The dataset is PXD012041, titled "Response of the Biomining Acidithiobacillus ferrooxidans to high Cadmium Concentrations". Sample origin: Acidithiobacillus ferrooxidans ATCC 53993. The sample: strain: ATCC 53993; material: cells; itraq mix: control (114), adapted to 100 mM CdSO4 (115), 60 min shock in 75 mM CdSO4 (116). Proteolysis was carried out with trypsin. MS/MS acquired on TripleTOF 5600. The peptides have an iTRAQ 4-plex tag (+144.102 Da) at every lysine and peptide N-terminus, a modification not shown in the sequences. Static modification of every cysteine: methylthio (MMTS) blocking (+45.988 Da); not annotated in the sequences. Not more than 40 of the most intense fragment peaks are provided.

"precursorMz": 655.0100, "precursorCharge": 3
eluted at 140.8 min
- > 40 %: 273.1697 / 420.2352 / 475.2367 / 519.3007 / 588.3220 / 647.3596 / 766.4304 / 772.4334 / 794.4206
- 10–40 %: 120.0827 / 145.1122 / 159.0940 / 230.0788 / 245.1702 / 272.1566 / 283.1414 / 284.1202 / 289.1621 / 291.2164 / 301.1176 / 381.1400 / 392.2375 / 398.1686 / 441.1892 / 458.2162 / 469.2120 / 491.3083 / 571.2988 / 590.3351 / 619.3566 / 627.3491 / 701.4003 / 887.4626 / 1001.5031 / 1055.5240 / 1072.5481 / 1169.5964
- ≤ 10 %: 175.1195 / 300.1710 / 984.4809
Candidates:
- QFVAGFPANDALLWGGR (0.99)
Modifications: only the fixed ones
Monoisotopic mass: 1962.0234 Da
Precursor mass error: -7.7 ppm
Share of listed intensity explained: 80%
Bond coverage: 15 of 16
Source protein: ATP-binding protein (DN052_04320, A0A2W1K5Q9)
Protein positions: 72-88
Assigned peaks: 175.1195 = y1, 289.1621 = y3, 475.2367 = y4, 588.3220 = y5, 701.4003 = y6, 772.4334 = y7, 887.4626 = y8, 1001.5031 = y9, 1072.5481 = y10, 1169.5964 = y11, 273.1697 = b1, 420.2352 = b2, 519.3007 = b3, 590.3351 = b4, 647.3596 = b5, 794.4206 = b6, 458.2162 = y4-NH3, 571.2988 = y5-NH3, 984.4809 = y9-NH3, 1055.5240 = y10-NH3, 245.1702 = a1, 392.2375 = a2, 491.3083 = a3, 766.4304 = a6, 300.1710 = int(LW), 120.0827 = Imm-F, 159.0940 = Imm-W